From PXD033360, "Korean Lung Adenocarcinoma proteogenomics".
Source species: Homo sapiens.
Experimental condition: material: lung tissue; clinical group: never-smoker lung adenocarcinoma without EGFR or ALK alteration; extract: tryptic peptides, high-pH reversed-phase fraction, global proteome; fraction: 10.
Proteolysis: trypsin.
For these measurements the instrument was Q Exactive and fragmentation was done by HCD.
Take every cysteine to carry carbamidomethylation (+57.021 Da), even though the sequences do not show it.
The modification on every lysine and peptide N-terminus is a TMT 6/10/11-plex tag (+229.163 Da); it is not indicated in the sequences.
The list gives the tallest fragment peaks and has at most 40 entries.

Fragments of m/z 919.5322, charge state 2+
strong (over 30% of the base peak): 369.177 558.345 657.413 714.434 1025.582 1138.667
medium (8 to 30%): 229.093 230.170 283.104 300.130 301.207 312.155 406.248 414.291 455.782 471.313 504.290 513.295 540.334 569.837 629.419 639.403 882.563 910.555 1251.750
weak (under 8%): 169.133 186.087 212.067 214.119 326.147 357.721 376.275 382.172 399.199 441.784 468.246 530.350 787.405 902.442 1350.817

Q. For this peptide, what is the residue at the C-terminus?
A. Valine (V).

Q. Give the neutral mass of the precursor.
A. Taking the proton mass 1.00728 off the m/z and then multiplying by 2 gives 1837.050 Da.

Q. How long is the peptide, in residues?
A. The peptide has 17 residues.

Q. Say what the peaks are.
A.
  301.207 b1 +A
  414.291 b2 +L
  471.313 b3 +G
  558.345 b4 +S
  657.413 b5 +V
  714.434 b6 +G
  910.555 b8 +PV
  1025.582 b9 +D
  1138.667 b10 +L
  1251.750 b11 +L
  1350.817 b12 +V
  540.334 b4-H2O
  639.403 b5-H2O
  530.350 a4
  629.419 a5
  882.563 a8
  186.087 internal NA
  214.119 internal VN
  229.093 internal NN
  300.130 internal NNA
  312.155 internal PVD
  369.177 internal GPVD
  399.199 internal VNNA
  230.170 intact tag

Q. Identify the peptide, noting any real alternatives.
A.
1) ALGSVGPVDLLVNNAAV	99%

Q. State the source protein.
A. L-xylulose reductase (DCXR, Q7Z4W1), residues 70 to 86.